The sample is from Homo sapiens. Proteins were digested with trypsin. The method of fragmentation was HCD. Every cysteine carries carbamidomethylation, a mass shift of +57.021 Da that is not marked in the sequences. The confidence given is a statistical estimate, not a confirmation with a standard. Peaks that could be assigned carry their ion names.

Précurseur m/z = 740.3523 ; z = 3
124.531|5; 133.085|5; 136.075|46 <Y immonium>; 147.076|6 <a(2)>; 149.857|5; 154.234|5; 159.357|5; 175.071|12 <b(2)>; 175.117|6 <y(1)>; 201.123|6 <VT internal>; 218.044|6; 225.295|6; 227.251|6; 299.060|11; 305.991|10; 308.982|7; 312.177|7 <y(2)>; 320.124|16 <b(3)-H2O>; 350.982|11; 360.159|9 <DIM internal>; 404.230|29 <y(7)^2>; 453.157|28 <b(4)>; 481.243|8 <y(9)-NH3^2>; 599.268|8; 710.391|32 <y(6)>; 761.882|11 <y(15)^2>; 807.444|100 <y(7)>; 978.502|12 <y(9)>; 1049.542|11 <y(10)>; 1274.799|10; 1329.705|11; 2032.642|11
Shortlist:
* SSYDIMVTASDAGNPPLSTHR (prob. 0.90)
PTMs: none
Formula: C93H147N27O34S
Share of listed intensity explained: 74%
Protein's organism: Homo sapiens
Stretches of unproven order: Y3-D4, I5-M6, V7-D11, G13-N14, P16-T19